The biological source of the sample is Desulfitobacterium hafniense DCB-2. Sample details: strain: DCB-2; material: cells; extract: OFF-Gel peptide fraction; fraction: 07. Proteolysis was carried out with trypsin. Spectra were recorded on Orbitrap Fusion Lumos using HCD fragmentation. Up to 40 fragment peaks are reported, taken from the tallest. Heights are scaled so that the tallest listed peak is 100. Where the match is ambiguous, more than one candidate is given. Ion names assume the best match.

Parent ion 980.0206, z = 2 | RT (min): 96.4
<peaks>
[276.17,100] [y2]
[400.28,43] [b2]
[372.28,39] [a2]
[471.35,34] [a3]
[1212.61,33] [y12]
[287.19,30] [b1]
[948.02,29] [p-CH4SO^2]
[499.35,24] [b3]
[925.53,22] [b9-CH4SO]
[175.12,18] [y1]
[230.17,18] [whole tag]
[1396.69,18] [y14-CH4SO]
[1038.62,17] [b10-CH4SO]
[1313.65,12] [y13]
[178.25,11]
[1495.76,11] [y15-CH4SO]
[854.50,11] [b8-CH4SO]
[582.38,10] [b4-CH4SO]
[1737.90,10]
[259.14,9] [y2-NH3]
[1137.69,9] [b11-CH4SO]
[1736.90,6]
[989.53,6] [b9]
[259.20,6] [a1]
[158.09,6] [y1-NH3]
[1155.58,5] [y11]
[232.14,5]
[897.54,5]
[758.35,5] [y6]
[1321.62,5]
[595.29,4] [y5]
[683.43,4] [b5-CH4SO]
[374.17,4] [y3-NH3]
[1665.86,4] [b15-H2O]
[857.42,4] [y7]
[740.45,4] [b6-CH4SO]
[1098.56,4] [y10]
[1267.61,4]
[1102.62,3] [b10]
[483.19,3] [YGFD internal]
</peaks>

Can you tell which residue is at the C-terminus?
Arginine (R)

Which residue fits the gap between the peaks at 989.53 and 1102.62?
Difference 113.09, in line with leucine or isoleucine (L/I) (residue mass 113.08).

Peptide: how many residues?
17 amino acid residues.

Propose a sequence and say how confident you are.
[TMT6plex]-GIVM[Oxidation]TGGGALVYGFDTR
Estimated confidence: 0.99

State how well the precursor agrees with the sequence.
Referenced to the computed m/z of 980.0140, the error is +6.7 ppm.